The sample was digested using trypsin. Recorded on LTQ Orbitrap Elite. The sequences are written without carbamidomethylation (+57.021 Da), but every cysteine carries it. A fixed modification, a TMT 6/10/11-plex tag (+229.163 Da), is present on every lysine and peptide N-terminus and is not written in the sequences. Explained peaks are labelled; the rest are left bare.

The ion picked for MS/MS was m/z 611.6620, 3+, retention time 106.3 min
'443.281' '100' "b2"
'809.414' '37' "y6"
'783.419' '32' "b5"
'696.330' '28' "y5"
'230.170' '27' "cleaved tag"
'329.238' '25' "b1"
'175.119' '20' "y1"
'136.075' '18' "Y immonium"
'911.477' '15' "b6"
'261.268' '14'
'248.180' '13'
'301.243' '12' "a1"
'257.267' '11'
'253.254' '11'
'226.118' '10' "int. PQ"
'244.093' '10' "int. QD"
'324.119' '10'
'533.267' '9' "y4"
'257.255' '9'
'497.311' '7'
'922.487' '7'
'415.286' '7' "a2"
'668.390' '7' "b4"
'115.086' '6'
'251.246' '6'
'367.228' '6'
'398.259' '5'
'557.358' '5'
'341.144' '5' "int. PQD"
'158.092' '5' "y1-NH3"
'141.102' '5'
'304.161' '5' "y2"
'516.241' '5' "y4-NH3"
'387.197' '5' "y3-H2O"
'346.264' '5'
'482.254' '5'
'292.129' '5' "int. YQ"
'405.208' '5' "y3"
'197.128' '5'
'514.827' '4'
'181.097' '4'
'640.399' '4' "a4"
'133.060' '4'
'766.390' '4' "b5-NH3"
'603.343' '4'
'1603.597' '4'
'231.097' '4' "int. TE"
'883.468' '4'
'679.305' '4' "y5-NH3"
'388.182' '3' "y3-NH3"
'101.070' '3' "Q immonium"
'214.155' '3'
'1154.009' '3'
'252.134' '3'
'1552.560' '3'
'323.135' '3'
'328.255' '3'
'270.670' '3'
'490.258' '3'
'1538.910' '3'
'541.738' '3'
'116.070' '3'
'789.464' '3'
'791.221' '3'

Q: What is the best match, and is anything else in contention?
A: VNPQDQILYQTER
ID confidence: 99%

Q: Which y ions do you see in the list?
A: y1, y2, y3, y4, y5 and y6.

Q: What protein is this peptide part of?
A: DNA endonuclease RBBP8 (MGAL_10B029839, A0A8B6EYW9), residues 78 to 90 (other genes whose proteins hold it: 1).

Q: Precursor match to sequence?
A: Calculation gives m/z 611.6616, hence an error of +0.6 ppm.